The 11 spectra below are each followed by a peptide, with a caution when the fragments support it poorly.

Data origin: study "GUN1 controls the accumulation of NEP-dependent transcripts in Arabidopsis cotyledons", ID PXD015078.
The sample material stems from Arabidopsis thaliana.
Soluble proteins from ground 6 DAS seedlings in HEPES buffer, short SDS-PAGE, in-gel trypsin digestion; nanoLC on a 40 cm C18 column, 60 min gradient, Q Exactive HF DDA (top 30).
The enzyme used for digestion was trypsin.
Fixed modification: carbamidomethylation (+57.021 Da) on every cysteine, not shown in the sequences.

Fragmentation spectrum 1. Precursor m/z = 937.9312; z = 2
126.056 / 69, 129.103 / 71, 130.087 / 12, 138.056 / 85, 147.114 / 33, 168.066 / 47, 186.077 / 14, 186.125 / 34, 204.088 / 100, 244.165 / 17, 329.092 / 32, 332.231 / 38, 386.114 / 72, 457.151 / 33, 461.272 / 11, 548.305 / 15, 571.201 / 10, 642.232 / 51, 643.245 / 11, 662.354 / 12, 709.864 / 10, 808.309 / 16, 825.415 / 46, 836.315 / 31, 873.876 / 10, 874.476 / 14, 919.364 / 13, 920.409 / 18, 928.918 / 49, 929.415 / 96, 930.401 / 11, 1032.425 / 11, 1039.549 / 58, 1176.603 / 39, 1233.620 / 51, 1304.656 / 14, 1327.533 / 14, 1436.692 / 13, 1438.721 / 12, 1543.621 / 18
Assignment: no reliable match

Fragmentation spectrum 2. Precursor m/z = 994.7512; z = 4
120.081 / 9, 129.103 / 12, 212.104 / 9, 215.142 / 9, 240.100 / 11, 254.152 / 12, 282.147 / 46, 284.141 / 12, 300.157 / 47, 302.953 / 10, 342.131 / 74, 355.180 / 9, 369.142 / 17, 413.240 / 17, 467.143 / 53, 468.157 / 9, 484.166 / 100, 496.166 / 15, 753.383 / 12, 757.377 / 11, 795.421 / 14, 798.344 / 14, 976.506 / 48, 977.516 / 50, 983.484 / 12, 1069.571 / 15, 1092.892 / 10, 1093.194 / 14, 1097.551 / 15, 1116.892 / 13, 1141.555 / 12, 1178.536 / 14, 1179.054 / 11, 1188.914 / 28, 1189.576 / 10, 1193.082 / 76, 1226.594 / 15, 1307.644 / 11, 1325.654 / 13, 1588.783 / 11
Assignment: no peptide assigned

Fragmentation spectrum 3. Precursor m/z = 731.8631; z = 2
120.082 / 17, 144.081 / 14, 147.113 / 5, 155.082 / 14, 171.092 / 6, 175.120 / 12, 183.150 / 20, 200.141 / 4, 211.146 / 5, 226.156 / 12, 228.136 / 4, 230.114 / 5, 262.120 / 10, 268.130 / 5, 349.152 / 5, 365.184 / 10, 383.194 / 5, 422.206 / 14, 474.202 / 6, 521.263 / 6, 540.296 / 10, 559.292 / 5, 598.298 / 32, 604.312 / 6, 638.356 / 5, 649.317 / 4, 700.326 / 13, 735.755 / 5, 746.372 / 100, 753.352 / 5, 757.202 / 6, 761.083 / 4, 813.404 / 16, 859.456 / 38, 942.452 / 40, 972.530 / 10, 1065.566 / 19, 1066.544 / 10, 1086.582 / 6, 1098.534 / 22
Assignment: unidentified

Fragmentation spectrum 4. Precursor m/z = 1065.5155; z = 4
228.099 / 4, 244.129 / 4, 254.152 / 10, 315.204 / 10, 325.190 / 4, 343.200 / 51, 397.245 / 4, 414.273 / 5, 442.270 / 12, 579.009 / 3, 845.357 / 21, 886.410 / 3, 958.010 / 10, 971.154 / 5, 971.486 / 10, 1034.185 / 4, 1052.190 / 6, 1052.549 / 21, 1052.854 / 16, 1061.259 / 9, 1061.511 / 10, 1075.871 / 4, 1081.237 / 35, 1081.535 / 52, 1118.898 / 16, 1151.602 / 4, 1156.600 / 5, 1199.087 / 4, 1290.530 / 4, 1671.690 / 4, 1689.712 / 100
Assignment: not identified

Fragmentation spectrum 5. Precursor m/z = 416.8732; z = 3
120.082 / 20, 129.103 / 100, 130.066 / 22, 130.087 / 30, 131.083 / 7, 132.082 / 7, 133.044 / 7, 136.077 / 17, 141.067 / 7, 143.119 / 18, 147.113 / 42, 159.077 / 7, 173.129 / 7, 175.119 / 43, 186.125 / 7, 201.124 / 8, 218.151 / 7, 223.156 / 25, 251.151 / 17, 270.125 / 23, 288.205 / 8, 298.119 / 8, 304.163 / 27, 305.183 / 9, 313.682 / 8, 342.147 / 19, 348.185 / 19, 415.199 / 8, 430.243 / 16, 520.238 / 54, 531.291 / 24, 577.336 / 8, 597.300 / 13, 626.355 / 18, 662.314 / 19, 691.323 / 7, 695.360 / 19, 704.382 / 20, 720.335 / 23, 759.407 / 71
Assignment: unassigned

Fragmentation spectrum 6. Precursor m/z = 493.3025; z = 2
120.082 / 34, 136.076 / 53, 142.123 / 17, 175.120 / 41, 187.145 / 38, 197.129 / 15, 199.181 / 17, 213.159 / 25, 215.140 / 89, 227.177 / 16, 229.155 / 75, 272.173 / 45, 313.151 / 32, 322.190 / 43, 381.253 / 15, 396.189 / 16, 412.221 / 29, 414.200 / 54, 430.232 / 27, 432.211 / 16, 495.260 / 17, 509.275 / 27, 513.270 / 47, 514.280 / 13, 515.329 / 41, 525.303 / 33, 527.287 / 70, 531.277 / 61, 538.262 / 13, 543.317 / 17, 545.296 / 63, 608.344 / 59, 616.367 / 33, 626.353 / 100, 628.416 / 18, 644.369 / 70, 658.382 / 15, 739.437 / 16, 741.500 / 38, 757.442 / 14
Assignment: ITSGSVVLLP
How sure: 0.75
Not ruled out: nothing close
Fragment assignments: a2 (187.145), b2-18 (197.129), b2 (215.140), y2 (229.155), b6-18 (527.287), b6 (545.296), a7 (616.367), b7-18 (626.353), b7 (644.369), b8-18 (739.437), b8 (757.442)

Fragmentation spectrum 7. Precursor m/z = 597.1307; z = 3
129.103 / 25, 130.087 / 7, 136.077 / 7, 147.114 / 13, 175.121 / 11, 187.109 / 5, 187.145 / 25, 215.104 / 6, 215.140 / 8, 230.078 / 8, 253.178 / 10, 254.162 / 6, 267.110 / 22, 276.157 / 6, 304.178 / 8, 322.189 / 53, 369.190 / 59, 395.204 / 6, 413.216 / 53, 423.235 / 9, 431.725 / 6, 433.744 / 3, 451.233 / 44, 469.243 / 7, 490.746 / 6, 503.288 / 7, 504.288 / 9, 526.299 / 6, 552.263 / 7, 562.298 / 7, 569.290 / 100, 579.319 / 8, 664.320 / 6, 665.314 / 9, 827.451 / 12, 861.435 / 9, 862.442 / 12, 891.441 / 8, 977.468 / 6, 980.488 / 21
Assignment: no peptide assigned

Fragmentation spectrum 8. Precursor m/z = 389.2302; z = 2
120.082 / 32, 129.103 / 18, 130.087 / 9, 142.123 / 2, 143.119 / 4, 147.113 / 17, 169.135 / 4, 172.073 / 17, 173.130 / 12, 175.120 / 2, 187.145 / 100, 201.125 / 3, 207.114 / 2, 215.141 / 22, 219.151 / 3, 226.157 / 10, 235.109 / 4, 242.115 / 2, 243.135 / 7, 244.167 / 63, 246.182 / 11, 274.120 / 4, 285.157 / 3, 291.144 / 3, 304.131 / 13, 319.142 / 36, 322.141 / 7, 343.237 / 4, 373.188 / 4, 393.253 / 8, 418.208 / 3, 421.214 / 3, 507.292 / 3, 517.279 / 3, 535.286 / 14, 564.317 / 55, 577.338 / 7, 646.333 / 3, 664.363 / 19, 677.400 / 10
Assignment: LSSFVPK
How sure: 0.85
Not ruled out: nothing close
Elemental formula: C37H60N8O10
Precursor error: +3.3 ppm
Share of listed intensity explained: 40%
Fragment assignments: imm(F) (120.082), y1-18 (129.103), y1-17 (130.087), y1 (147.113), a2 (173.130), b2 (201.125), y2-18 (226.157), y2 (244.167), int(SSF-18) (304.131), int(SSF) (322.141), y3 (343.237), int(SSFV) (421.214), y5 (577.338), y6 (664.363)

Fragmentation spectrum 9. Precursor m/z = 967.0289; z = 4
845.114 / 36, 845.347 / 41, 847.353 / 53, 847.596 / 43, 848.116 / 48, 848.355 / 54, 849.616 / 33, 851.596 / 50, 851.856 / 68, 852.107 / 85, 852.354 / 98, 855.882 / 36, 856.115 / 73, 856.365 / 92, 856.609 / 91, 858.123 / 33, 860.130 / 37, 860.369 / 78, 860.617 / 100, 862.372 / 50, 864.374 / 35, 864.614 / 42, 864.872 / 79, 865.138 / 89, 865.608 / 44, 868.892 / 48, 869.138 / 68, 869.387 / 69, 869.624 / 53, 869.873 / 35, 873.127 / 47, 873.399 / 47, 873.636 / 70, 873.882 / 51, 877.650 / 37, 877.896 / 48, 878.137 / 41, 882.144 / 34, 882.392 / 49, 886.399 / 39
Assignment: unassigned

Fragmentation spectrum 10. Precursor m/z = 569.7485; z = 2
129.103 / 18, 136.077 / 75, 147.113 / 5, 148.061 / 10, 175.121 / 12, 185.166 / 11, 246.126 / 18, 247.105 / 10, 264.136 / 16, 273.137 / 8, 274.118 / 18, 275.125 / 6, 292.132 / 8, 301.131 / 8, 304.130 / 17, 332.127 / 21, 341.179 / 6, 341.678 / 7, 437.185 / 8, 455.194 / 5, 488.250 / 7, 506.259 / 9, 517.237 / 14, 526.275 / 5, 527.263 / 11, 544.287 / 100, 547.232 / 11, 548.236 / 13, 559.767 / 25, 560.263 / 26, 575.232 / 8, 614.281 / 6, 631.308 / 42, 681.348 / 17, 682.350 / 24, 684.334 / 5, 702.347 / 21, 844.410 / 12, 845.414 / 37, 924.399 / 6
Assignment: unassigned

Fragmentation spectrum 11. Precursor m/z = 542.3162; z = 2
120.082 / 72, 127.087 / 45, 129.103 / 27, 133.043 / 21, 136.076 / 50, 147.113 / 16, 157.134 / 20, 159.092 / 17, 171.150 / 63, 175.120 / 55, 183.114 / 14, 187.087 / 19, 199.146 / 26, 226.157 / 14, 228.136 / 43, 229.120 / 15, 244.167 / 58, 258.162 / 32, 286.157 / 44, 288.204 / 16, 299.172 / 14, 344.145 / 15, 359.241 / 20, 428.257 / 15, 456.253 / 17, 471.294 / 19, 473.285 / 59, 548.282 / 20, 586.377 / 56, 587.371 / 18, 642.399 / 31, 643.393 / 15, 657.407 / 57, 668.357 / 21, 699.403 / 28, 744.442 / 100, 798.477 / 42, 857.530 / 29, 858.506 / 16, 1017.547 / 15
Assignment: VWVLDGGLPK
How sure: 0.90
Not ruled out: nothing close
Elemental formula: C52H82N12O13
Precursor error: +5.0 ppm
Share of listed intensity explained: 27%
Fragment assignments: y1-18 (129.103), y1 (147.113), imm(W) (159.092), y2-18 (226.157), int(GGL) (228.136), y2 (244.167), a2 (258.162), b2 (286.157), y5 (471.294), y7 (699.403), y8 (798.477)